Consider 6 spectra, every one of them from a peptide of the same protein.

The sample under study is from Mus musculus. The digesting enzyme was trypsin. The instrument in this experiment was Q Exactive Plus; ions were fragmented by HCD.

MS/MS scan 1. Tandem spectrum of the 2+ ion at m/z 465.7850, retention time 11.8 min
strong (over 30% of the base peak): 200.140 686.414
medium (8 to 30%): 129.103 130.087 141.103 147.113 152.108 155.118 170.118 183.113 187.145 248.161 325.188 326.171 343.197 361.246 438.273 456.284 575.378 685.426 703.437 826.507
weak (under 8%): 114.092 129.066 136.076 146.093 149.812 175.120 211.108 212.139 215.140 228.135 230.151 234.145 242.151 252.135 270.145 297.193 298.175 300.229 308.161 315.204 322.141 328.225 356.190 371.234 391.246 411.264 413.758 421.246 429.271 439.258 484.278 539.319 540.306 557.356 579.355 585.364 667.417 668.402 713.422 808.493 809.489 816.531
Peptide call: NIQK[+86.0368]ITK - 90%
Ion assignments: 129.10 [y1-H2O] | 130.09 [y1-NH3] | 147.11 [y1] | 187.15 [int IT-CO] | 200.14 [a2] | 211.11 [b2-NH3] | 215.14 [int IT] | 228.14 [b2] | 230.15 [y2-H2O] | 242.15 [int IQ] | 248.16 [y2] | 300.23 [int K[+86.0368]I-CO] | 315.20 [int QK[+86.0368]-CO] | 328.23 [int K[+86.0368]I] | 343.20 [int QK[+86.0368]] | 356.19 [b3] | 361.25 [y3] | 411.26 [int K[+86.0368]IT-H2O] | 429.27 [int K[+86.0368]IT] | 456.28 [int IQK[+86.0368]] | 575.38 [y4] | 685.43 [y5-H2O] | 686.41 [y5-NH3] | 703.44 [y5]

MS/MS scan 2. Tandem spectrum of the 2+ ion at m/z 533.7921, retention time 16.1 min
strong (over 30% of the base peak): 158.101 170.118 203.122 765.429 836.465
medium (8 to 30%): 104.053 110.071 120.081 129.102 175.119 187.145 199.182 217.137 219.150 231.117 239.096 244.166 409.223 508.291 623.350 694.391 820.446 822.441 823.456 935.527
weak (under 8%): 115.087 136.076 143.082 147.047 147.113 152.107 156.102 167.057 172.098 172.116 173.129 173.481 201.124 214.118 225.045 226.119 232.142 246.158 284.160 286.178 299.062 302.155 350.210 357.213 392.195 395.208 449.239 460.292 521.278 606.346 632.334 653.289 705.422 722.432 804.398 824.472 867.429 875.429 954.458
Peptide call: MVAAAK[+86.0368]YAR - 90%
Ion assignments: 104.05 [immonium M] | 115.09 [int AA-CO] | 136.08 [immonium Y] | 143.08 [int AA] | 175.12 [y1] | 203.12 [a2] | 214.12 [int AAA] | 231.12 [b2] | 246.16 [y2] | 286.18 [int AK[+86.0368]] | 302.16 [b3] | 357.21 [int AAK[+86.0368]] | 392.20 [y3-NH3] | 409.22 [y3] | 449.24 [int AK[+86.0368]Y] | 623.35 [y4] | 694.39 [y5] | 765.43 [y6] | 804.40 [b7-NH3] | 836.47 [y7] | 875.43 [b8-NH3] | 935.53 [y8]

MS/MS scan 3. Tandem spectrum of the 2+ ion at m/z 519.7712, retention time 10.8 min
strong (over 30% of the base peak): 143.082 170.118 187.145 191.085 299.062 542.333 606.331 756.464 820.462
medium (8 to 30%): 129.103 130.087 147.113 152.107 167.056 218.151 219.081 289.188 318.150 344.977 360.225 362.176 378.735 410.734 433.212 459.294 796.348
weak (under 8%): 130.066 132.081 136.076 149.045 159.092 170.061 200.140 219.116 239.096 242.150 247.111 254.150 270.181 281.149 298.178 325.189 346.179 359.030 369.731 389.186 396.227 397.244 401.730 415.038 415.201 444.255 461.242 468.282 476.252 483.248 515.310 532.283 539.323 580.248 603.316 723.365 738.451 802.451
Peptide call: SMK[+86.0368]M[+15.9949]VAAAK - 90%
Ion assignments: 129.10 [y1-H2O] | 130.09 [y1-NH3] | 147.11 [y1] | 191.09 [a2] | 200.14 [y2-H2O] | 218.15 [y2] | 219.08 [b2] | 242.15 [int VAA] | 289.19 [y3] | 318.15 [int M[+15.9949]VA] | 360.23 [y4] | 378.74 [y7-CH4SO^2] | 389.19 [int M[+15.9949]VAA] | 410.73 [y7^2] | 415.20 [b3-H2O] | 433.21 [b3] | 444.26 [y8-CH4SO^2] | 459.29 [y5] | 461.24 [int K[+86.0368]M[+15.9949]V] | 476.25 [y8^2] | 532.28 [int K[+86.0368]M[+15.9949]VA] | 542.33 [y6-CH4SO] | 580.25 [b4] | 606.33 [y6] | 756.46 [y7-CH4SO] | 820.46 [y7]

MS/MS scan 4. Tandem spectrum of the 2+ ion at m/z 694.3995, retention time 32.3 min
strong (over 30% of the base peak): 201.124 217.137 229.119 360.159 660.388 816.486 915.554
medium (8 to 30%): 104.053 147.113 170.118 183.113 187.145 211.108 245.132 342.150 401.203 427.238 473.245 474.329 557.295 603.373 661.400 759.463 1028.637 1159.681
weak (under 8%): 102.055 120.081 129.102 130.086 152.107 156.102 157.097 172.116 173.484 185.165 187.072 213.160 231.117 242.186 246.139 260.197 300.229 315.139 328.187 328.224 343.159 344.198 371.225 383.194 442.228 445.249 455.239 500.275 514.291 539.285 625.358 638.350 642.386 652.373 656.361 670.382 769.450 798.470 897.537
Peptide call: EVMIVGVGEK[+86.0368]IK - 90%
Ion assignments: 102.06 [a1] | 104.05 [immonium M] | 129.10 [y1-H2O] | 130.09 [y1-NH3] | 147.11 [y1] | 157.10 [int VG] | 185.17 [int IV-CO] | 187.07 [int GE] | 201.12 [a2] | 211.11 [b2-H2O] | 213.16 [int IV] | 217.14 [int MI-CO] | 229.12 [b2] | 231.12 [int VM] | 242.19 [y2-H2O] | 245.13 [int MI] | 260.20 [y2] | 300.23 [int K[+86.0368]I-CO] | 328.22 [int K[+86.0368]I] | 342.15 [b3-H2O] | 343.16 [int GVGE] | 344.20 [int VMI] | 360.16 [b3] | 383.19 [int GEK[+86.0368]-H2O] | 401.20 [int GEK[+86.0368]] | 445.25 [a4] | 455.24 [b4-H2O] | 473.25 [b4] | 474.33 [y3] | 500.28 [int VGEK[+86.0368]] | 514.29 [int GEK[+86.0368]I] | 603.37 [y4] | 642.39 [y5-H2O] | 660.39 [y5] | 759.46 [y6] | 798.47 [y7-H2O] | 816.49 [y7] | 897.54 [y8-H2O] | 915.55 [y8] | 1028.64 [y9] | 1159.68 [y10]

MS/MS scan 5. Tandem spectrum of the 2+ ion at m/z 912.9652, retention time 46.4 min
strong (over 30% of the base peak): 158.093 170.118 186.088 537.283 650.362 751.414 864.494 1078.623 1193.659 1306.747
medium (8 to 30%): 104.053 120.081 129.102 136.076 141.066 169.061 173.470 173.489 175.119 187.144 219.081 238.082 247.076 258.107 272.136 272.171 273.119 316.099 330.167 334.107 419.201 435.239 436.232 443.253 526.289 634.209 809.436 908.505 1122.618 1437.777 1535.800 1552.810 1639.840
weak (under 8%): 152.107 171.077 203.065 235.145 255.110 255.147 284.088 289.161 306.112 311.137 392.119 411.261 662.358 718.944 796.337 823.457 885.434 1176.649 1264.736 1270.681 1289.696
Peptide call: NASDMIDK[+86.0368]LTLTFNR - 90%
Ion assignments: 104.05 [immonium M] | 120.08 [immonium F] | 158.09 [a2] | 169.06 [b2-NH3] | 175.12 [y1] | 186.09 [b2] | 203.07 [int SD] | 219.08 [int DM-CO] | 247.08 [int DM] | 255.11 [b3-H2O] | 272.14 [y2-NH3] | 273.12 [b3] | 289.16 [y2] | 316.10 [int SDM-H2O] | 330.17 [int DK[+86.0368]] | 334.11 [int SDM] | 419.20 [y3-NH3] | 436.23 [y3] | 443.25 [int IDK[+86.0368]] | 537.28 [y4] | 650.36 [y5] | 751.41 [y6] | 864.49 [y7] | 1078.62 [y8] | 1176.65 [y9-NH3] | 1193.66 [y9] | 1289.70 [y10-NH3] | 1306.75 [y10] | 1437.78 [y11] | 1535.80 [y12-NH3] | 1552.81 [y12] | 1639.84 [y13]

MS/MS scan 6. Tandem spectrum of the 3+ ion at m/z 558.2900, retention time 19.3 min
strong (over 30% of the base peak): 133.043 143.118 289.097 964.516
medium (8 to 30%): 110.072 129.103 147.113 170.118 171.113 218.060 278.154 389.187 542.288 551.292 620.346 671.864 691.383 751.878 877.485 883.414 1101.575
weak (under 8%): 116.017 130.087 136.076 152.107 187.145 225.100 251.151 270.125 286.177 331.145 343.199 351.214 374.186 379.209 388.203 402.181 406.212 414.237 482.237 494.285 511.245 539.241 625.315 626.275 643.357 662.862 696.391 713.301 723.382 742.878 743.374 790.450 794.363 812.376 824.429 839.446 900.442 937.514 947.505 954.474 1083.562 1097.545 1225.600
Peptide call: GLC[+57.0215]GAIHSSVAK[+86.0368]QMK - 90%
Ion assignments: 110.07 [immonium H] | 129.10 [y1-H2O] | 130.09 [y1-NH3] | 133.04 [immonium C(cam)] | 143.12 [a2] | 147.11 [y1] | 171.11 [b2] | 218.06 [int C[+57.0215]G] | 225.10 [int HS] | 251.15 [int IH] | 278.15 [y2] | 286.18 [int AK[+86.0368]] | 289.10 [int C[+57.0215]GA] | 331.15 [b3] | 343.20 [int K[+86.0368]Q] | 379.21 [int GAIH] | 388.20 [y3-H2O] | 389.19 [y3-NH3] | 402.18 [int LC[+57.0215]GA] | 406.21 [y3] | 414.24 [int AK[+86.0368]Q] | 542.29 [y9-H2O^2] | 551.29 [y9^2] | 620.35 [y4] | 643.36 [y11^2] | 662.86 [y12-H2O^2] | 671.86 [y12^2] | 691.38 [y5] | 742.88 [y13-H2O^2] | 743.37 [y13-H2O^2 M+1] | 751.88 [y13^2] | 790.45 [y6] | 877.49 [y7] | 883.41 [b9] | 964.52 [y8] | 1083.56 [y9-H2O] | 1101.58 [y9]

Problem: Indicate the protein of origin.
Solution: ATP synthase F(1) complex subunit gamma, mitochondrial (Atp5f1c, Q91VR2).

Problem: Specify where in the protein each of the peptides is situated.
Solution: NIQKITK (40-46), SMKMVAAAK (47-55), MVAAAKYAR (50-58), GLCGAIHSSVAKQMK (101-115), EVMIVGVGEKIK (127-138), NASDMIDKLTLTFNR (263-277).

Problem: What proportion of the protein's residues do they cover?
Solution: In residues: 61 of 298, or 20%.